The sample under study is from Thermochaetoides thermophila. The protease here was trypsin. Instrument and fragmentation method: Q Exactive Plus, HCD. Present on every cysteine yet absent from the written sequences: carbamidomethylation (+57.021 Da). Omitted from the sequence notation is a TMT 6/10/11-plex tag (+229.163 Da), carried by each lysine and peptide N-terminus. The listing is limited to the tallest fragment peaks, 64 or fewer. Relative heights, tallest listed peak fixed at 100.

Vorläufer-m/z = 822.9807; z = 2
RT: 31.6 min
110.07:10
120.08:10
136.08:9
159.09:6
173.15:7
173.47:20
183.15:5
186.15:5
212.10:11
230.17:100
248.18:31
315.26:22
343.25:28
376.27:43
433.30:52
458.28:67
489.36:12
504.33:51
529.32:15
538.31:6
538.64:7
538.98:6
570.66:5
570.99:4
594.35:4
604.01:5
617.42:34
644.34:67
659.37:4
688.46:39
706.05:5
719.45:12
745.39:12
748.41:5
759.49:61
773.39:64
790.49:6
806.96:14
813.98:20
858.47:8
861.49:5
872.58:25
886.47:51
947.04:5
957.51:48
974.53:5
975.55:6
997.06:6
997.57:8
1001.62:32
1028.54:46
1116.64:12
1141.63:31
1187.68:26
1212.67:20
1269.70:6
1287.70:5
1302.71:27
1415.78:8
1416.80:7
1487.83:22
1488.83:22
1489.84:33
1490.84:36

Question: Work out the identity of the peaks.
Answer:
* 230.17 = tag ion
* 644.34 = b4
* 458.28 = b2
* 773.39 = b5
* 759.49 = y6
* 433.30 = y2
* 504.33 = y3
* 886.47 = b6
* 957.51 = b7
* 1028.54 = b8
* 376.27 = y1
* 688.46 = y5
* 617.42 = y4
* 1001.62 = y8
* 1141.63 = b9
* 343.25 = b1
* 1302.71 = y11
* 1187.68 = y10
* 872.58 = y7
* 315.26 = a1
* 1212.67 = b10
* 813.98 = precursor-H2O++
* 529.32 = b3
* 745.39 = a5
* 1116.64 = y9
* 858.47 = a6
* 1269.70 = b11
* 594.35 = y10++

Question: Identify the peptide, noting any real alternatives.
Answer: {"IDADEIAALAGK": "99%"}

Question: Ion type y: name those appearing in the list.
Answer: y1, y2, y3, y4, y5, y6, y7, y8, y9, y10 and y11.

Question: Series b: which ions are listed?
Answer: b1, b2, b3, b4, b5, b6, b7, b8, b9, b10 and b11.

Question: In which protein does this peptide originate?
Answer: Putative ribosome associated protein (CTHT_0006310, G0RYD6, Chaetomium thermophilum), residues 398 to 409.